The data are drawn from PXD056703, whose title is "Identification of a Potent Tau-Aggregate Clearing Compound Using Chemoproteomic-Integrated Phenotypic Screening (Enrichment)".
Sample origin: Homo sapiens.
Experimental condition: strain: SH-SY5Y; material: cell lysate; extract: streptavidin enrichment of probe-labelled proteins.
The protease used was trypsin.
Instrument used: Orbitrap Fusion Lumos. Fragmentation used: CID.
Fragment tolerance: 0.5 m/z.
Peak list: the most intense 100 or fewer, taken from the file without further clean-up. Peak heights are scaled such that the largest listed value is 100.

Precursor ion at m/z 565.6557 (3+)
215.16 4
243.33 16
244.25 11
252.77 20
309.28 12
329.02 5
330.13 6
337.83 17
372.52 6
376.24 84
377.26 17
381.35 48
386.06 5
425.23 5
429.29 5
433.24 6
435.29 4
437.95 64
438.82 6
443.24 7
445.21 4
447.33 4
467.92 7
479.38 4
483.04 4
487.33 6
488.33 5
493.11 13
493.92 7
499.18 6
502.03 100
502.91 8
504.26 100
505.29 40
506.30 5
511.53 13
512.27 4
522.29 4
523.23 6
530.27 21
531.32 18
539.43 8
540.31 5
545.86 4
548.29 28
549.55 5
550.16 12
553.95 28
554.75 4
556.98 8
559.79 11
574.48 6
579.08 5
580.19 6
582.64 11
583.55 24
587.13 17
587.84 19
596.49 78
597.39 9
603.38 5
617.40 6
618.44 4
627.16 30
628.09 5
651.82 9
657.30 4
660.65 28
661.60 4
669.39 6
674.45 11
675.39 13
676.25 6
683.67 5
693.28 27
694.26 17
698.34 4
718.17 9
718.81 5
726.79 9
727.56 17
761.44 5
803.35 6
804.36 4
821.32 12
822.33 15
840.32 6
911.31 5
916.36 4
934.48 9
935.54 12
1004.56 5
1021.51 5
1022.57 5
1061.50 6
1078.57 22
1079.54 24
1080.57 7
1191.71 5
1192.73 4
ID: LESLSYQLSGLQK[TMT6plex] (secure)
Mods: a TMT 6/10/11-plex tag on K13 | Bonds covered: 11 of 12 | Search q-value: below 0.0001 | Precursor neutral mass: 1693.945 Da | Order not fixed by the main ion series: L1-E2
Fragment annotation: 376.24 (y1), 504.26 (y2), 252.77 (y2^2+), 617.40 (y3), 309.28 (y3^2+), 674.45 (y4), 337.83 (y4^2+), 761.44 (y5), 381.35 (y5^2+), 437.95 (y6^2+), 502.03 (y7^2+), 583.55 (y8^2+), 627.16 (y9^2+), 726.79 (y11^2+), 330.13 (b3), 443.24 (b4), 530.27 (b5), 693.28 (b6), 821.32 (b7), 934.48 (b8), 1021.51 (b9), 511.53 (b9^2+), 1078.57 (b10), 1191.71 (b11), 596.49 (b11^2+), 660.65 (b12^2+), 425.23 (b4-H2O), 512.27 (b5-H2O), 803.35 (b7-H2O), 1061.50 (b10-NH3), 215.16 (a2), 559.79 (p-H2O^3+), 377.26 (y1 iso1), 505.29 (y2 iso1), 1192.73 (b11 iso1)